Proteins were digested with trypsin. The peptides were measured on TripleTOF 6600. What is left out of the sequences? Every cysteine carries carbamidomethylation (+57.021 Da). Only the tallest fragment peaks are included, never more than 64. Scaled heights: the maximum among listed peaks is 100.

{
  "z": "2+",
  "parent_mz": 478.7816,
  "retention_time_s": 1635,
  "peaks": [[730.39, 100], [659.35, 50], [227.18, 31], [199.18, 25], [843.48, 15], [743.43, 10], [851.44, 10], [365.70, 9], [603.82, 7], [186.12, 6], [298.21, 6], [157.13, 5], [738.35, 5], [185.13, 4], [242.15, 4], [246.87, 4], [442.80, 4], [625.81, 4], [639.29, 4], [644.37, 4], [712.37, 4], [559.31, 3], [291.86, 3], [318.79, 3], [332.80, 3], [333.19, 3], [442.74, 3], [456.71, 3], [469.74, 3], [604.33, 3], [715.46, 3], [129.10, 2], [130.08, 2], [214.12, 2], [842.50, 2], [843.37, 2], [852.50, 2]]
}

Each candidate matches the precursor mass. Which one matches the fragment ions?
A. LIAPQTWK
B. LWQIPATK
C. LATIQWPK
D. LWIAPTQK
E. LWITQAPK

Choose A, LIAPQTWK. The number of matched b and y ions is 7 for A, 1 for B, 1 for C, 1 for D and 1 for E.

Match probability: 0.98
Matched peaks: 129.10 is y1-H2O | 199.18 is a2 | 227.18 is b2 | 298.21 is b3 | 333.19 is y2 | 365.70 is y6++ | 659.35 is y5 | 712.37 is y6-H2O | 730.39 is y6 | 843.48 is y7